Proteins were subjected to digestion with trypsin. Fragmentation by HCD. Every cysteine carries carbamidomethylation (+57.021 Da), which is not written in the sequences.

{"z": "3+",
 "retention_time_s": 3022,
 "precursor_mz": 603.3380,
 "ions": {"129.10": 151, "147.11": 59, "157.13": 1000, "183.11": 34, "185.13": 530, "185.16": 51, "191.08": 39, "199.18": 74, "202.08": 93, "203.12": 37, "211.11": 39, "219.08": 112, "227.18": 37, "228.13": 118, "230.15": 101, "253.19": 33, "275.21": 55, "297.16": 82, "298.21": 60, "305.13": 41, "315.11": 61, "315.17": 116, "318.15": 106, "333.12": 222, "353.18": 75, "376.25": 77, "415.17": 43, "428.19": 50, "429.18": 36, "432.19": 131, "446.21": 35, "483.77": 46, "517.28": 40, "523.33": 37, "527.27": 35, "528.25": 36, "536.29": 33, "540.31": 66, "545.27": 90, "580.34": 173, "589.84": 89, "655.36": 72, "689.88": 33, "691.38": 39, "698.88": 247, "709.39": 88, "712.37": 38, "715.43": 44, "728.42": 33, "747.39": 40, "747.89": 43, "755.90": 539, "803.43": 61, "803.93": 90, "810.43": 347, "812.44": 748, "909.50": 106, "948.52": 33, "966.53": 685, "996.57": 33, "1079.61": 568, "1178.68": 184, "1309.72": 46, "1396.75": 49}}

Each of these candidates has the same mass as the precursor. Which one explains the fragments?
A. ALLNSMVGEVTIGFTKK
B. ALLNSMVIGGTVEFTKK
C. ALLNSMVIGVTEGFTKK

Final answer: C, ALLNSMVIGVTEGFTKK. Matches (b and y ions) = 17 for A, 19 for B and 22 for C.

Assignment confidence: high
Interpreted peaks: 147.11 y1 | 275.21 y2 | 376.25 y3 | 523.33 y4 | 580.34 y5 | 709.39 y6 | 810.43 y7 | 909.50 y8 | 966.53 y9 | 483.77 y9^2 | 1079.61 y10 | 540.31 y10^2 | 1178.68 y11 | 589.84 y11^2 | 1309.72 y12 | 655.36 y12^2 | 1396.75 y13 | 698.88 y13^2 | 755.90 y14^2 | 812.44 y15^2 | 185.13 b2 | 298.21 b3 | 129.10 y1-18 | 691.38 y6-18 | 948.52 y9-18 | 689.88 y13-18^2 | 747.39 y14-17^2 | 803.43 y15-18^2 | 803.93 y15-17^2 | 712.37 b7-17 | 157.13 a2 | 191.08 internal-SM-28 | 199.18 internal-LL-28 | 202.08 internal-NS | 219.08 internal-SM | 227.18 internal-LL | 228.13 internal-LN | 230.15 internal-TK | 297.16 internal-LNS-18 | 315.11 internal-NSM-18 | 315.17 internal-LNS | 318.15 internal-SMV | 333.12 internal-NSM | 432.19 internal-NSMV | 446.21 internal-LNSM | 747.89 y14-17^2+i